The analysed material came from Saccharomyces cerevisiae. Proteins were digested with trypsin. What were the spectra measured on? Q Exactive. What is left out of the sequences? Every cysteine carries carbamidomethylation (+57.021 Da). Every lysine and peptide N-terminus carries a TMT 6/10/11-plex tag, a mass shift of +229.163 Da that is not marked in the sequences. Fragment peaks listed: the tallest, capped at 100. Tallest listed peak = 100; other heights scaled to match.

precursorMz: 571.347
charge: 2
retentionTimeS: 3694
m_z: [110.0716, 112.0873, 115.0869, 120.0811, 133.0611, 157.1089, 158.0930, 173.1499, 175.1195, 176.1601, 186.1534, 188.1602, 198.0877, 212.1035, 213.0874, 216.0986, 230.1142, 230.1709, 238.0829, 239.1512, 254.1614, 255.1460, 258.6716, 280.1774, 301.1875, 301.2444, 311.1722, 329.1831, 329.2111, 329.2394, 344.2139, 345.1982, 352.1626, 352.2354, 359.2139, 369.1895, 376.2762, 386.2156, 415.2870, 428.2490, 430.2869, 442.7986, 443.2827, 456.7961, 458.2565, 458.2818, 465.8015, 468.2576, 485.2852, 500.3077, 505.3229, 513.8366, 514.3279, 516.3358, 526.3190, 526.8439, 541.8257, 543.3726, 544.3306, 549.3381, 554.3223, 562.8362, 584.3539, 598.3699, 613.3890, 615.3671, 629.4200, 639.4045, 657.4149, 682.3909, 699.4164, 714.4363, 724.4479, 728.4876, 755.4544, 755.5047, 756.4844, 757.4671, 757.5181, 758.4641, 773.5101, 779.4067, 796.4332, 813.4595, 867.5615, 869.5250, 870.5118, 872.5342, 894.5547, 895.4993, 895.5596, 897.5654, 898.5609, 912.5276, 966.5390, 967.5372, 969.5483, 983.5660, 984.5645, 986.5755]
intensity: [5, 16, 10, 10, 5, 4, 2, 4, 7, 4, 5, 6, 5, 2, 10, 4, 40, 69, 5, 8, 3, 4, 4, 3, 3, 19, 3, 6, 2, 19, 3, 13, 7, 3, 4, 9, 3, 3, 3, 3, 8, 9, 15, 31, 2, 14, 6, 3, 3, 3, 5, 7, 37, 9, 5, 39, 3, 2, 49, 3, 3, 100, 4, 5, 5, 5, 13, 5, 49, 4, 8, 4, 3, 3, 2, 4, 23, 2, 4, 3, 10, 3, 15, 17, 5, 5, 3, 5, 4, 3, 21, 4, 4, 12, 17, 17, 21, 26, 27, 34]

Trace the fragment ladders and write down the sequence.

Precursor neutral mass is 1140.679 Da (m/z 571.347, charge state 2+).

Beginning at water plus a proton (19.018), read the y ions from the C-terminus:
y1 133.0611: +114.0433 = N
y2 230.1142: +97.0531 = P
y3 386.2156: +156.1014 = R
y4 485.2852: +99.0696 = V
y5 598.3699: +113.0847 = L/I
y6 699.4164: +101.0465 = T
y7 813.4595: +114.0431 = N
Between the last y ion and the whole peptide (MH+): 328.23 = V with the terminal +229.16

Start at 1.007 (a proton) and follow the b series from the N-terminus:
b1 329.2394: +328.2321 = V with the terminal +229.16
b2 443.2827: +114.0433 = N
b3 544.3306: +101.0479 = T
b4 657.4149: +113.0843 = L/I
b5 756.4844: +99.0695 = V
Interval from the last b ion to the full peptide (MH+ less H2O): 367.19 = unidentified residues

We match the spectrum to VNTLVRPN, calculated mass 1140.682 Da. The mass differences alone cannot distinguish L from I.

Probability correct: 99%
Fragment annotation: 112.0873 is immonium R-NH3, 133.0611 is y1, 198.0877 is internal NT-H2O, 212.1035 is y2-H2O, 213.0874 is y2-NH3, 216.0986 is internal NT, 230.1142 is y2, 230.1709 is intact tag, 254.1614 is internal RP, 301.2444 is a1, 311.1722 is internal NTL-H2O, 329.1831 is internal NTL, 329.2394 is b1, 369.1895 is y3-NH3, 386.2156 is y3, 415.2870 is a2, 428.2490 is internal NTLV, 443.2827 is b2, 456.7961 is b6²⁺, 468.2576 is y4-NH3, 485.2852 is y4, 505.3229 is b7²⁺, 516.3358 is a3, 526.3190 is b3-H2O, 544.3306 is b3, 562.8362 is precursor-NH3²⁺, 598.3699 is y5, 629.4200 is a4, 639.4045 is b4-H2O, 657.4149 is b4, 682.3909 is y6-NH3, 699.4164 is y6, 728.4876 is a5, 756.4844 is b5, 796.4332 is y7-NH3, 813.4595 is y7, 895.5596 is b6-NH3